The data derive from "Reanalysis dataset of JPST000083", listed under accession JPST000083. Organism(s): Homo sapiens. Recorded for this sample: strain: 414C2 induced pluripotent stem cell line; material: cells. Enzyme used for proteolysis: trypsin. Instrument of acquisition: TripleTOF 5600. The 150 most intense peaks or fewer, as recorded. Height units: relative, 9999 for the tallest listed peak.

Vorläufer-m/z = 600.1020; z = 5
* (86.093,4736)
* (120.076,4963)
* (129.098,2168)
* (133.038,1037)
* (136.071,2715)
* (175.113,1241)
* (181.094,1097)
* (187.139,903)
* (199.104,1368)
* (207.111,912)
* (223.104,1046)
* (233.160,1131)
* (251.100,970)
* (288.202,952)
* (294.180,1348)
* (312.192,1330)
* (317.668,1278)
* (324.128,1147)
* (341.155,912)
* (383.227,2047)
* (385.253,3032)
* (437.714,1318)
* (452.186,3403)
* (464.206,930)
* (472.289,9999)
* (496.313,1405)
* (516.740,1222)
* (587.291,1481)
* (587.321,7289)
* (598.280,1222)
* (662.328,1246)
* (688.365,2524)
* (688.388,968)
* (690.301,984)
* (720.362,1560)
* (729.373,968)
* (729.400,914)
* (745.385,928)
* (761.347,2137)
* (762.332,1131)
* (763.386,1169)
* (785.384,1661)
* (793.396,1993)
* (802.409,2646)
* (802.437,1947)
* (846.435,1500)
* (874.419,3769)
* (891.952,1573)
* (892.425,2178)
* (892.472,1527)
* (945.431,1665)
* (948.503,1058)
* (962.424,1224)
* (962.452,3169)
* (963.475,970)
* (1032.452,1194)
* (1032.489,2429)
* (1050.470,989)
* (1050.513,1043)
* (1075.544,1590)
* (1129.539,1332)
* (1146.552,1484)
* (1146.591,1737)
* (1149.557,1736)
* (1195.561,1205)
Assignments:
m/z 288.202: y2
m/z 294.180: internal-PLT-18
m/z 312.192: internal-PLT
m/z 324.128: b3
m/z 383.227: internal-PTIA
m/z 385.253: y3
m/z 437.714: b8-18^2
m/z 452.186: b4
m/z 472.289: y4
m/z 496.313: internal-PTIAL
m/z 516.740: b10-18^2
m/z 587.321: y5
m/z 598.280: b11-18^2
m/z 662.328: b6
m/z 688.365: y6
m/z 720.362: y13-18^2
m/z 729.373: y13^2
m/z 763.386: b7
m/z 785.384: y7-17
m/z 802.409: y7
m/z 874.419: b8-18
m/z 892.425: b8
m/z 892.472: y16^2
m/z 945.431: b9-18
m/z 962.424: y8
m/z 1032.489: b10-18
m/z 1050.470: b10
m/z 1129.539: y10-17
m/z 1146.552: y10
m/z 1195.561: b11-18
Best candidate: ADHQPLTEASYVNLPTIALC[Carbamidomethyl]NTDSPLR (0.99)
Theoretical neutral mass: 2995.4709 Da
Error: +0.9 ppm
Cleavages seen: 16 of 26
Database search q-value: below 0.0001
Order not shown by the fragments: A1-H3, P5-L6, A9-S10, V12-L14, P15-I17, A18-L19, L26-R27